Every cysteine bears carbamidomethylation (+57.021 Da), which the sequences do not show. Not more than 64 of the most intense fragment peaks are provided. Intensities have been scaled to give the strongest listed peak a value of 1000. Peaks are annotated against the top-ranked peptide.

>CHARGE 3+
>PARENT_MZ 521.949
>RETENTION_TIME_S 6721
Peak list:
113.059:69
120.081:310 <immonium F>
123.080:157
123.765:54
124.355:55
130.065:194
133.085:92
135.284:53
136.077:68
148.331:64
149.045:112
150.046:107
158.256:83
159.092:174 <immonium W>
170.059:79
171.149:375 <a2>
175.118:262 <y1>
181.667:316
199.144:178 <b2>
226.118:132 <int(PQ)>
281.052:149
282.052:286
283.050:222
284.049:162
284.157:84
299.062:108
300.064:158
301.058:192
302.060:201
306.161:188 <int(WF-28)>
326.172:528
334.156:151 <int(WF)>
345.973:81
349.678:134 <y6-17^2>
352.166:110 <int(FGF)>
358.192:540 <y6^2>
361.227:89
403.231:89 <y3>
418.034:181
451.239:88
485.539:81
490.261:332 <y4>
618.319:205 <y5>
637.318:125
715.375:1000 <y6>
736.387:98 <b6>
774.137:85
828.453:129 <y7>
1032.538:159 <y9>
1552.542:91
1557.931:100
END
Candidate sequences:
- VVWFGFIPQSIDR (confident)
Modified residues: none
Backbone bonds with an ion: 8 of 12
Protein's organism: Mycobacterium tuberculosis

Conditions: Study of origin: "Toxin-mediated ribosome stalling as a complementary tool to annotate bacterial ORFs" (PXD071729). Source organism: Mycobacterium tuberculosis H37Rv. For digestion, trypsin was used. For these measurements the instrument was Orbitrap Eclipse.